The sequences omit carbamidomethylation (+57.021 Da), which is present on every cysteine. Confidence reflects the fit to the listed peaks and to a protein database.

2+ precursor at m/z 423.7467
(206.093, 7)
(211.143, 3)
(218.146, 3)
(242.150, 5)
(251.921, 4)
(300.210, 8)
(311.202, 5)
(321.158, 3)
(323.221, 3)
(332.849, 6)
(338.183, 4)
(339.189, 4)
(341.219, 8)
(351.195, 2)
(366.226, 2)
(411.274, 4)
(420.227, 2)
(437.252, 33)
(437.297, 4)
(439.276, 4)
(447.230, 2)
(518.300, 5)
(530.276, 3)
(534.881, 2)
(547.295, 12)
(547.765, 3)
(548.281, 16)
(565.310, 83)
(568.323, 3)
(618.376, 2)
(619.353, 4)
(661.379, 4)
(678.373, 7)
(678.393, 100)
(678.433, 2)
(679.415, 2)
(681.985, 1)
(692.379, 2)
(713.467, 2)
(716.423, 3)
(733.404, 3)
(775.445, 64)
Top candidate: APLQVYR (confidence 99%)
Mods: none
Chemical formula: C39H63N11O10
Theoretical neutral mass: 845.4759 Da
Precursor error: +3.4 ppm
Intensity explained: 76%
Bonds covered: 5 of 6
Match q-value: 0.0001
Protein match: Transcriptional regulator, Fur family (BruAb2_1062, Q576J8)
Species: Brucella abortus
Neutral mass: 845.479 Da
Order not shown by the fragments: Y6-R7
Peak annotations:
- 211.143: PL internal
- 242.150: LQ internal
- 321.158: y2-NH3
- 338.183: y2
- 341.219: LQV internal
- 420.227: y3-NH3
- 437.252: y3
- 547.295: y4-H2O
- 548.281: y4-NH3
- 565.310: y4
- 678.393: y5
- 775.445: y6

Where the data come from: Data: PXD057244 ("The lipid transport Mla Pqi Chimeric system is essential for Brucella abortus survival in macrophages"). The material is from Brucella abortus. Sample details: material: cell lysate; extract: Strep-tag affinity pull-down of MpcA (MagStrep XT beads). The digestion used trypsin. The instrument in this experiment was timsTOF Pro.